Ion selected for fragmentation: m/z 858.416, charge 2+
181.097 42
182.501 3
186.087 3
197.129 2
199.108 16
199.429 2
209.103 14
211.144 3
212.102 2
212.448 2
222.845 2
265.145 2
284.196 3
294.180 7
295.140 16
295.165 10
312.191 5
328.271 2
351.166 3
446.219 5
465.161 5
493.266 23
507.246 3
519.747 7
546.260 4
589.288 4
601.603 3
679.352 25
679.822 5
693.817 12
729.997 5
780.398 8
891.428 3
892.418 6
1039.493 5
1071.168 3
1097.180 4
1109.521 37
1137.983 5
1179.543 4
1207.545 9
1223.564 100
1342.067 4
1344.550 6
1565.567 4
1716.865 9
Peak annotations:
- b12, 1223.564
- int(PT-H2O), 181.097
- b11, 1109.521
- b7, 679.352
- y4, 493.266
- int(PT), 199.108
- b2, 209.103
- y2, 295.165
- b8, 780.398
- b10++, 519.747
- int(PTI-H2O), 294.180
- b9-NH3, 892.418
- b9-H2O++, 446.219
- int(PTI), 312.191
- b11-H2O++, 546.260
- b9-H2O, 891.428
- int(AN), 186.087
- int(NP), 212.102
Candidates:
  AHSVNGITEEANPTIY (prob. 0.90)
Formula: C74H114N20O27
Bond coverage: 7 of 15
Protein match: Cold shock domain-containing protein E1 (Csde1, Q91W50)
Protein positions: 582-597
Taxon: Mus musculus
Neutral mass: 1714.817 Da
Residues whose order the peaks leave open: A1-H2, S3-I7, P13-T14, I15-Y16

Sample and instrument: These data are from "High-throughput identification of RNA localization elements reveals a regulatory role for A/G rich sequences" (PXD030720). The sample material stems from Mus musculus. The sample: material: RNA pull-down eluate from differentiated neuronal cell lysate; extract: desthiobiotinylated RNA affinity purification. Enzyme: trypsin. The instrument in this experiment was Q Exactive HF. Charge deconvolution was applied to those fragments whose charge was readable.